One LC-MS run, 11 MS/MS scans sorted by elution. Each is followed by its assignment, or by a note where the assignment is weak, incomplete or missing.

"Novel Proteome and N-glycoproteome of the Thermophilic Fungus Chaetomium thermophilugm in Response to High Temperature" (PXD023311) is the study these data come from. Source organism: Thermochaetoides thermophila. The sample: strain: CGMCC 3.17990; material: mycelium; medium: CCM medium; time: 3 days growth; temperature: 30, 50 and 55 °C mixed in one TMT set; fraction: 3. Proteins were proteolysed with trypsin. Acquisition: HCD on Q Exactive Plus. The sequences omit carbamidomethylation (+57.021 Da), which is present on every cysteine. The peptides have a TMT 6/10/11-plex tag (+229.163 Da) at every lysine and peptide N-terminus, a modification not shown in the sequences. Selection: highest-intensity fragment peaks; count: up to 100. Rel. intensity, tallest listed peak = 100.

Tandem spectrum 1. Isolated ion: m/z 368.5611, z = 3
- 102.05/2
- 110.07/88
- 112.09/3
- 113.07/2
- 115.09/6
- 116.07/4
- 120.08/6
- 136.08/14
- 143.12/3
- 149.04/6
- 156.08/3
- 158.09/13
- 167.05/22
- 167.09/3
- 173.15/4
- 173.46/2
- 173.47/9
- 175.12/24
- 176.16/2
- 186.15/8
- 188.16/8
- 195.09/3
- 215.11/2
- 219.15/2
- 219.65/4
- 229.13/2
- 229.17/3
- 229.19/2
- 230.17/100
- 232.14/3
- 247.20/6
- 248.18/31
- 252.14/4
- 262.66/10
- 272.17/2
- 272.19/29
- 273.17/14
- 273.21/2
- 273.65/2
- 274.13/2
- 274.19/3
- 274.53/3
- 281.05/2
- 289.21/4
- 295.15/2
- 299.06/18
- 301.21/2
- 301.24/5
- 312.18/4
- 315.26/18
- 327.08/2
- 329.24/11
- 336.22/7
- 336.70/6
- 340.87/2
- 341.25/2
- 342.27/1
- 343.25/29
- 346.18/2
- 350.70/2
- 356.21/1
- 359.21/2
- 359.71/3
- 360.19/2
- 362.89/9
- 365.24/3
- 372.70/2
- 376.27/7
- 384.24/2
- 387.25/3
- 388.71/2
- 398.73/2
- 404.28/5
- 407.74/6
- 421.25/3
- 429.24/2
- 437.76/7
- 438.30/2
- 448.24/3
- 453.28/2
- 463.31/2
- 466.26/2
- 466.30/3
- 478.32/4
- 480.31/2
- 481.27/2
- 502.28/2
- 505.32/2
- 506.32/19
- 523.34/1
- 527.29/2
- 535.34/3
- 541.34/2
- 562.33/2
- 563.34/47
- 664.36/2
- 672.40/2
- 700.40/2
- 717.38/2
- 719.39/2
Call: no confident match

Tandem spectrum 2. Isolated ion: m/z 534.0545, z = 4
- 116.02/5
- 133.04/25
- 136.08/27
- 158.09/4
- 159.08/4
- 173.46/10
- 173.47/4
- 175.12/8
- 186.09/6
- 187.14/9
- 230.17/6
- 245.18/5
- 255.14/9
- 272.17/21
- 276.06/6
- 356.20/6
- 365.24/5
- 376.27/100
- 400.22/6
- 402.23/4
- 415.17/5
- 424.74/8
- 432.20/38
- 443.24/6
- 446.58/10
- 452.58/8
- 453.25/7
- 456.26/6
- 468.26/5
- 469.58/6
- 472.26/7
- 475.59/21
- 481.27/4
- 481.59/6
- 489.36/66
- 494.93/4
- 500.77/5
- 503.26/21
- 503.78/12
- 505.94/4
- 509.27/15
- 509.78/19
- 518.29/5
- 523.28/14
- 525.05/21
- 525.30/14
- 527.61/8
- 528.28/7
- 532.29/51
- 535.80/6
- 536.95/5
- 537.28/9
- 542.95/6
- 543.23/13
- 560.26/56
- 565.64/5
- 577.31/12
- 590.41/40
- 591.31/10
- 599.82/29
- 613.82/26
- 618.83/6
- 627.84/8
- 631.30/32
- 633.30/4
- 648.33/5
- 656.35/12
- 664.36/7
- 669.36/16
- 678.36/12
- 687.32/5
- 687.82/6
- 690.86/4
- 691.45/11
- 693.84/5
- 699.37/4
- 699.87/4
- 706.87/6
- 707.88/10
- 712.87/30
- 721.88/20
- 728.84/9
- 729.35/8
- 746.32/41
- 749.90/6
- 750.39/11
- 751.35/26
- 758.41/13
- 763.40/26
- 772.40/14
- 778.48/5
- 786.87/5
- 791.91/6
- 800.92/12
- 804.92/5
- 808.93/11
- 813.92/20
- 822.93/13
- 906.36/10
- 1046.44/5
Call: RGPARPSDSTTSTTIK (90%)
Peak assignments:
- 376.27: y1
- 489.36: y2
- 245.18: y2^2+
- 590.41: y3
- 691.45: y4
- 778.48: y5
- 356.20: b8^3+
- 577.31: b9^2+
- 627.84: b10^2+
- 678.36: b11^2+
- 452.58: b11^3+
- 721.88: b12^2+
- 481.59: b12^3+
- 772.40: b13^2+
- 822.93: b14^2+
- 525.30: y8-H2O^2+
- 618.83: b10-H2O^2+
- 669.36: b11-H2O^2+
- 712.87: b12-H2O^2+
- 763.40: b13-H2O^2+
- 813.92: b14-H2O^2+
- 230.17: tag ion

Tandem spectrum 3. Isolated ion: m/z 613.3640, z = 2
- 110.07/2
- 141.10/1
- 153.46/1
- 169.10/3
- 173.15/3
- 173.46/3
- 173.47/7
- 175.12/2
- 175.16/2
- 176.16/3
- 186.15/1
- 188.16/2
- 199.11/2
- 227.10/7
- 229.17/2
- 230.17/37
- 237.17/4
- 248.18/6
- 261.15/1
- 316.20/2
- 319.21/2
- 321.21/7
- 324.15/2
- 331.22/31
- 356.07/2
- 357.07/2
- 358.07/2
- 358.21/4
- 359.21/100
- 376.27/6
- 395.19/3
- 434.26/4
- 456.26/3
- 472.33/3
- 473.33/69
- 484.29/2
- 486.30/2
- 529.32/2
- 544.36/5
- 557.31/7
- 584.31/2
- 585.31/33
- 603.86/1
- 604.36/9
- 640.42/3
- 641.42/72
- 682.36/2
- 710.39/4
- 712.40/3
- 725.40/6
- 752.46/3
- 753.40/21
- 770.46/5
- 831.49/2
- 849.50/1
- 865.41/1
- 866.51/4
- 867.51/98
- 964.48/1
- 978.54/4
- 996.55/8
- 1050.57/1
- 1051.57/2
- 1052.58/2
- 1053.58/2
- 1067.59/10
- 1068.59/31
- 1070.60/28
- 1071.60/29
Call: EPEPAPK (95%)
Peak assignments:
- 376.27: y1
- 473.33: y2
- 544.36: y3
- 641.42: y4
- 321.21: y4^2+
- 770.46: y5
- 867.51: y6
- 434.26: y6^2+
- 359.21: b1
- 456.26: b2
- 585.31: b3
- 682.36: b4
- 753.40: b5
- 752.46: y5-H2O
- 849.50: y6-H2O
- 331.22: a1
- 557.31: a3
- 725.40: a5
- 604.36: precursor-H2O^2+
- 141.10: int PA-CO
- 169.10: int PA
- 199.11: int PE-CO
- 227.10: int PE
- 324.15: int PEP
- 395.19: int PEPA
- 230.17: tag ion

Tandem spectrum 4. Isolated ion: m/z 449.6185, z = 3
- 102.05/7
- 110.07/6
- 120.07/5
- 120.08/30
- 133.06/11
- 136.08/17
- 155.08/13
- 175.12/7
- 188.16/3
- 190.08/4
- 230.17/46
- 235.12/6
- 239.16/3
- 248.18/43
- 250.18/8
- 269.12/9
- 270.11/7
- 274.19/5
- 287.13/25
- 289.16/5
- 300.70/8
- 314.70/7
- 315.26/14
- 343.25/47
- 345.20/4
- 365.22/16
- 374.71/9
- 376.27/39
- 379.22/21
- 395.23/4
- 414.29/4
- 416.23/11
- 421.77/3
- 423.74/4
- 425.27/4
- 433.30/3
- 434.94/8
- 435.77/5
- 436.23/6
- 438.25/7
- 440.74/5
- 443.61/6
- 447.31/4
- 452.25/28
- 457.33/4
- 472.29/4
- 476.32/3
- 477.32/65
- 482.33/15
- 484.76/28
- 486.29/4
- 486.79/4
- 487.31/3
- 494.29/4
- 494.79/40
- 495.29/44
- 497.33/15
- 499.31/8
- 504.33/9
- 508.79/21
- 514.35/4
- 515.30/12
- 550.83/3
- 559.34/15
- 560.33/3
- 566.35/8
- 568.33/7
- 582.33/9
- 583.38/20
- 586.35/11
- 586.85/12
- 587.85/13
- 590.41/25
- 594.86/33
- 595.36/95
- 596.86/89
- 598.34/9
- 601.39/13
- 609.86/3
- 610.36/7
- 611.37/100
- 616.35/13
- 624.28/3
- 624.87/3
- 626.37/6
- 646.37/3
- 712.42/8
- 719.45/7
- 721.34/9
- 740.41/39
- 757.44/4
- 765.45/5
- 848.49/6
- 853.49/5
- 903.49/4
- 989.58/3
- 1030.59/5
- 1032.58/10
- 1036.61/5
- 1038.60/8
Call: LREELTK (90%)
Peak assignments:
- 376.27: y1
- 477.32: y2
- 239.16: y2^2+
- 590.41: y3
- 719.45: y4
- 848.49: y5
- 343.25: b1
- 250.18: b2^2+
- 314.70: b3^2+
- 757.44: b4
- 379.22: b4^2+
- 435.77: b5^2+
- 486.29: b6^2+
- 416.23: y5-NH3^2+
- 482.33: b2-NH3
- 611.37: b3-NH3
- 740.41: b4-NH3
- 853.49: b5-NH3
- 315.26: a1
- 443.61: precursor-H2O^3+
- 102.05: immonium E
- 230.17: tag ion
- 486.79: b6^2+ isotope

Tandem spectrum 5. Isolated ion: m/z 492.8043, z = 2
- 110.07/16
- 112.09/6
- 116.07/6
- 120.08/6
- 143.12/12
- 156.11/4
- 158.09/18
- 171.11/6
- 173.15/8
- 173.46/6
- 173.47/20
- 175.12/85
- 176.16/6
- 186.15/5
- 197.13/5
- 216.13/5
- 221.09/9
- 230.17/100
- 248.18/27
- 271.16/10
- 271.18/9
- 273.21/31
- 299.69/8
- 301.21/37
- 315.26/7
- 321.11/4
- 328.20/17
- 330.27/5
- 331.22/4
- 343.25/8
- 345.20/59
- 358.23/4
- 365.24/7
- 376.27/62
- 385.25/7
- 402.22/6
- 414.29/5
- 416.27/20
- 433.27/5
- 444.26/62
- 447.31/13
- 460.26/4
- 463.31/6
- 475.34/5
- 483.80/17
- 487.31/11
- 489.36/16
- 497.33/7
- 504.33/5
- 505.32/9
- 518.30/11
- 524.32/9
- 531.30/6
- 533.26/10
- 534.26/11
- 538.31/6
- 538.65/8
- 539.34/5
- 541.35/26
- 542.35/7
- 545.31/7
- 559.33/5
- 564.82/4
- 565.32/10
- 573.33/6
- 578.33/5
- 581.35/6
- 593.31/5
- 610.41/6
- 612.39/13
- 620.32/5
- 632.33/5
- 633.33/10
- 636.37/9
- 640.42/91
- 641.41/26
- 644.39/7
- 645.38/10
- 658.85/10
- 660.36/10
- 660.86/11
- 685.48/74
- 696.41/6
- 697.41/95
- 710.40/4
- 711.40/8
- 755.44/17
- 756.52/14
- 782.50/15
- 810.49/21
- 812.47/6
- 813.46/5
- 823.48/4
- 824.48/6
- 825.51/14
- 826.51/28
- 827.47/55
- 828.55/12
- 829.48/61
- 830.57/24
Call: none found

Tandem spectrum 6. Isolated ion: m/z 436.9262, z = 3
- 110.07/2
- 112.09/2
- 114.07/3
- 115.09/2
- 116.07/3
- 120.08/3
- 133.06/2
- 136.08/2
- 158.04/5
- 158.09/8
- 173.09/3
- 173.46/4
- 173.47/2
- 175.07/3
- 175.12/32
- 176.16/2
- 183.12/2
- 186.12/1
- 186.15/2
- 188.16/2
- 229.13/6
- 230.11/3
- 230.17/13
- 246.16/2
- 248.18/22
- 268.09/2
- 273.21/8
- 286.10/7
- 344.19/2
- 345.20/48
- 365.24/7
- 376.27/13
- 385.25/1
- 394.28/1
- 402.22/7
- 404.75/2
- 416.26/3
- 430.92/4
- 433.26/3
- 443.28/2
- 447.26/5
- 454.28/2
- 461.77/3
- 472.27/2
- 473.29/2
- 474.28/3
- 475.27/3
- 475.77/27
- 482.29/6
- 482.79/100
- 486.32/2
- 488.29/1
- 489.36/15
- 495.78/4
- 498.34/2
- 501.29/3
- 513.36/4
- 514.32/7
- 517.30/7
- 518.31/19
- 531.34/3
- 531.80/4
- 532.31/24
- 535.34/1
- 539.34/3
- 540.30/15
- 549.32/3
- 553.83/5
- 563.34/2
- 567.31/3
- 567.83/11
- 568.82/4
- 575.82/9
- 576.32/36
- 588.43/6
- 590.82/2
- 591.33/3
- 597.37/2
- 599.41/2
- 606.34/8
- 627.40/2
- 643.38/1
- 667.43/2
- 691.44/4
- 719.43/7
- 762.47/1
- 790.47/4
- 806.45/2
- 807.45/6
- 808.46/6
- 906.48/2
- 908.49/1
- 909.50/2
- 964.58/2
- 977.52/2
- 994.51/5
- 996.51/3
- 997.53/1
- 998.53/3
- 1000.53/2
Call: unidentified

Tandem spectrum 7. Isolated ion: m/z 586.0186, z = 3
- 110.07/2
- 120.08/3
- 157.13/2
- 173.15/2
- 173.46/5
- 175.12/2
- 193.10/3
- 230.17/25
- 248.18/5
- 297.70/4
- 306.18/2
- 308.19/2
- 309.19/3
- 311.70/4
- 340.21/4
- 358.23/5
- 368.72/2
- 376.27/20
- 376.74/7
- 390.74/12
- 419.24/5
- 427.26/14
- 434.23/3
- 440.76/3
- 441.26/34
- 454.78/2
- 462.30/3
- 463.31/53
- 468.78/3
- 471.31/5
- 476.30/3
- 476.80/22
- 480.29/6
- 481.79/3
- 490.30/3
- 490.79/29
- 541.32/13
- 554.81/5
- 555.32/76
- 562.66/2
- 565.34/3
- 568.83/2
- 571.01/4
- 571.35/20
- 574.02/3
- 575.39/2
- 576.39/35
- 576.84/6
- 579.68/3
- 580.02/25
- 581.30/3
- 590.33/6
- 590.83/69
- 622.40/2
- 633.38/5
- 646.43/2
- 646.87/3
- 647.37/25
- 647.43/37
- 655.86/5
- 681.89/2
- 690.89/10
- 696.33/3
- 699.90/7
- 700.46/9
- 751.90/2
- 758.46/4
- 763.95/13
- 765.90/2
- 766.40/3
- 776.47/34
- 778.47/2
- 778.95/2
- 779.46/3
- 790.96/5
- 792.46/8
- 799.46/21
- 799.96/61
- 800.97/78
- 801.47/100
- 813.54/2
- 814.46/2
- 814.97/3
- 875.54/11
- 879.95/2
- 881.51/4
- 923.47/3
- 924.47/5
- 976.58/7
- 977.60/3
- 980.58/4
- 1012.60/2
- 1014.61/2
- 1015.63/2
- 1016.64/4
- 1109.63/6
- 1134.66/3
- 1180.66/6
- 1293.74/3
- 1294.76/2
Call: unknown

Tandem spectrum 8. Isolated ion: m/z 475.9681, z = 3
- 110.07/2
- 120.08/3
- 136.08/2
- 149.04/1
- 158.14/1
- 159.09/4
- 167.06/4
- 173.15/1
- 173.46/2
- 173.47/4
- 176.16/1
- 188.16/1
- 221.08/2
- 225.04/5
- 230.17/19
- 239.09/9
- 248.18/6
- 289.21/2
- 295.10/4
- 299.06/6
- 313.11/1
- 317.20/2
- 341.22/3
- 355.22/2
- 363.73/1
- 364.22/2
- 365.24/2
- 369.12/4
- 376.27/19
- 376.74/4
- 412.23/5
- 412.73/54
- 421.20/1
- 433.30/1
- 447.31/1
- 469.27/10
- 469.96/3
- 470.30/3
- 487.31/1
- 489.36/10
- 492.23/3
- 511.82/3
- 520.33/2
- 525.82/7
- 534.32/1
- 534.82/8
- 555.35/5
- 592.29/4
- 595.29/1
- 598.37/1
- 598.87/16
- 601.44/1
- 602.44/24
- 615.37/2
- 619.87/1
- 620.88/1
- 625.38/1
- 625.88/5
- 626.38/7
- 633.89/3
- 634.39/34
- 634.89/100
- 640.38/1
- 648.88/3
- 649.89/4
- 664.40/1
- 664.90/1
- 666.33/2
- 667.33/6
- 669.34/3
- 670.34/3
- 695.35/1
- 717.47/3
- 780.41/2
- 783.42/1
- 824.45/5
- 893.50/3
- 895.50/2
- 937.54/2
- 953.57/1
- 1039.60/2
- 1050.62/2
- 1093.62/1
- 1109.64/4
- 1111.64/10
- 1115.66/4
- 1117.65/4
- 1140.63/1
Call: none found

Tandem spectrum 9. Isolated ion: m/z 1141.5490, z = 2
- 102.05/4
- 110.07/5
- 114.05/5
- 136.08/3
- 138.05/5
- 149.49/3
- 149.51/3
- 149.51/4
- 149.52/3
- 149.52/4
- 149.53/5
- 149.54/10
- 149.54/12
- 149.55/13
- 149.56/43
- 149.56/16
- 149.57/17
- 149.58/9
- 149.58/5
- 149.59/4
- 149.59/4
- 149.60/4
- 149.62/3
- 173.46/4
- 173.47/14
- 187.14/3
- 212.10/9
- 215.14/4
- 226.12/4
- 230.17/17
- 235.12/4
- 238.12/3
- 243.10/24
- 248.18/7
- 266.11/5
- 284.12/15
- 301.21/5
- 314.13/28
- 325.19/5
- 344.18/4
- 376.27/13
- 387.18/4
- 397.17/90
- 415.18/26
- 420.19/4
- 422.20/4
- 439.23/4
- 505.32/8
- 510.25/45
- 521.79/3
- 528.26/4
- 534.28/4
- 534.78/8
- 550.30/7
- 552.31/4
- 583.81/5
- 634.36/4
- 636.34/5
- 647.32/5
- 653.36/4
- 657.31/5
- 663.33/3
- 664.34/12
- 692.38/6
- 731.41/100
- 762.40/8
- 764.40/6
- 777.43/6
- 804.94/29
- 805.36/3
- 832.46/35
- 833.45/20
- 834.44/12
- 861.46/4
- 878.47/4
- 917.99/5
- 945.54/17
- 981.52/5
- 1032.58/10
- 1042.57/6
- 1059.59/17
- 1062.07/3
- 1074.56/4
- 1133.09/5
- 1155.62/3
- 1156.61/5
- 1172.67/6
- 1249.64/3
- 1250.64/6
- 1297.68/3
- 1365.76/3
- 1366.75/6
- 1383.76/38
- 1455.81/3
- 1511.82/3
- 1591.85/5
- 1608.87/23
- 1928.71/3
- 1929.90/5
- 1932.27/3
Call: not identified

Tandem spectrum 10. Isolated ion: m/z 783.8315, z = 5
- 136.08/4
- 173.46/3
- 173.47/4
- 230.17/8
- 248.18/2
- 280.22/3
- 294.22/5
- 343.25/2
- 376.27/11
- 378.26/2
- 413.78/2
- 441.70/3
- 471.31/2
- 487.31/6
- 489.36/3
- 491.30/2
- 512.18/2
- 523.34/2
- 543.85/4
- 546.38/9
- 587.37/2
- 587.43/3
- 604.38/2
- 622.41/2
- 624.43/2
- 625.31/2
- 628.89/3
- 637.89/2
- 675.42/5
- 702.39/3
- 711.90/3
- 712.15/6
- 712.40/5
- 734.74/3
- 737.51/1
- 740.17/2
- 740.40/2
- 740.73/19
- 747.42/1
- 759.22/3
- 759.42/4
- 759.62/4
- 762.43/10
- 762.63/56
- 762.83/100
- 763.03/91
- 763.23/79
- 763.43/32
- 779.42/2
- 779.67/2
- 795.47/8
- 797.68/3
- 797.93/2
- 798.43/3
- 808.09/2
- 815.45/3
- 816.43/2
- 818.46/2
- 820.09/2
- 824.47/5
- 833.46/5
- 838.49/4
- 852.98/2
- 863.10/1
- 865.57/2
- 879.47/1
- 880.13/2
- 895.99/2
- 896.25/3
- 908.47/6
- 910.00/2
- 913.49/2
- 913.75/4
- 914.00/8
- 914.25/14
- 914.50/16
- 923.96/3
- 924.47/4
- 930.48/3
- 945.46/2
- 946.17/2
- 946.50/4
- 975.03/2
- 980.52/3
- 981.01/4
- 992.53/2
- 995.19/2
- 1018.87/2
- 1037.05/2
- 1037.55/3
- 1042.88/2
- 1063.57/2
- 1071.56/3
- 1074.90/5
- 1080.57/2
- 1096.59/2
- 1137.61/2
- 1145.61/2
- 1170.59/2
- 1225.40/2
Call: unassigned

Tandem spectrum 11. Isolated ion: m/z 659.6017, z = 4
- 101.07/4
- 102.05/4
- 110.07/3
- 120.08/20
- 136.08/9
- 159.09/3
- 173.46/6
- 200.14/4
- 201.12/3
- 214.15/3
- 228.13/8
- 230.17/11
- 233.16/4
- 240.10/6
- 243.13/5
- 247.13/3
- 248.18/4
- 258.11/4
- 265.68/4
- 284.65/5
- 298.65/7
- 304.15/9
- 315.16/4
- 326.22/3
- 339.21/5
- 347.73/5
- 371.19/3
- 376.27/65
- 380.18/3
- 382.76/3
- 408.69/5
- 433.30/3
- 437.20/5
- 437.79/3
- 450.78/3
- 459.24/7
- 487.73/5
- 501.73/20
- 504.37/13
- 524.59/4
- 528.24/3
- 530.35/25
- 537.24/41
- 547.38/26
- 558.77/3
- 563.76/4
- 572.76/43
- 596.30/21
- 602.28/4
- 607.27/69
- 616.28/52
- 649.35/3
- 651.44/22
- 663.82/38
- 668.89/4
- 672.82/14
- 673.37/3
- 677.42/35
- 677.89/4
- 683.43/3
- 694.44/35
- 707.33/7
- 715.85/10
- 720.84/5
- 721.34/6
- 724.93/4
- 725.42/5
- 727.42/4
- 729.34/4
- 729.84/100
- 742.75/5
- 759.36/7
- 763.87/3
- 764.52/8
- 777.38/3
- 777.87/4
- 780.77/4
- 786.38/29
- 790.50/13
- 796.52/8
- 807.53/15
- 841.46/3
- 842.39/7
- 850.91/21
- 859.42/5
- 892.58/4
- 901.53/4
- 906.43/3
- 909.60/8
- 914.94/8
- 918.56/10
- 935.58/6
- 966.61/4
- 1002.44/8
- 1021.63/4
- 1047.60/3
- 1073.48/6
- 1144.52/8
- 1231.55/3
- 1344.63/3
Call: no peptide assigned